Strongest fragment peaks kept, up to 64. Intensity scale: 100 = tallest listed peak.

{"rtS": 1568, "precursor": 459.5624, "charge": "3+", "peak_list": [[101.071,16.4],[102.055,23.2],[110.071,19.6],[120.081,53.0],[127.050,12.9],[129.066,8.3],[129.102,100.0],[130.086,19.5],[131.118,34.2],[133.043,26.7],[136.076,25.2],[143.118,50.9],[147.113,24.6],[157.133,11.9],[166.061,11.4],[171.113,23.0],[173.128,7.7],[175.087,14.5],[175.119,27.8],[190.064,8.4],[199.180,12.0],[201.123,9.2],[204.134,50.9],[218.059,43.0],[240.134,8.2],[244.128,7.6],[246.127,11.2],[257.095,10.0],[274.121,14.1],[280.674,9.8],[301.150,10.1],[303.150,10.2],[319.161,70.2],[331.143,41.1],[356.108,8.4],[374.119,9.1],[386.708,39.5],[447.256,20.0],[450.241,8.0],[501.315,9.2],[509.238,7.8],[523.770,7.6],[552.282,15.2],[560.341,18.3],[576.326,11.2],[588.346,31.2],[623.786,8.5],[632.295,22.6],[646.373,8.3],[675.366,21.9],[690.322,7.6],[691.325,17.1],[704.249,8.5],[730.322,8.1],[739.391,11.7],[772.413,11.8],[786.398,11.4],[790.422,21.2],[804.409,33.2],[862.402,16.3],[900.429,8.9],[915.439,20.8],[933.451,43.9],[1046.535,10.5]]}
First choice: IC[Carbamidomethyl]GLEEDLKN[Deamidated]GK
How sure: 99%
Elemental formula: C57H97N15O22S; Calculated monoisotopic mass: 1375.6653 Da; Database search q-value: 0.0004; Order taken from the database: none
Peak labels: E immonium (102.06), y1-18 (129.10), y1-17 (130.09), C(cam) immonium (133.04), y1 (147.11), y2 (204.13), a2 (246.13), b2 (274.12), y5^2 (280.67), y3-18 (301.15), a3 (303.15), y3 (319.16), b3 (331.14), internal EED-18 (356.11), internal EED (374.12), y4 (447.26), y9^2 (523.77), y10^2 (552.28), y5 (560.34), y11-17^2 (623.79), y11^2 (632.30), y6 (675.37), y7-18 (786.40), y7 (804.41), y8-18 (915.44), y8 (933.45), y9 (1046.54)

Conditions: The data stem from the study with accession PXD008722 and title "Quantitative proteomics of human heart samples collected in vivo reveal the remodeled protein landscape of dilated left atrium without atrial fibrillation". The biological source of the sample is Homo sapiens. Sample details: material: right atrium biopsy; clinical group: mitral valve regurgitation; fraction: 1. Proteolysis was carried out with trypsin. MS instrument: Q Exactive | fragmentation: HCD.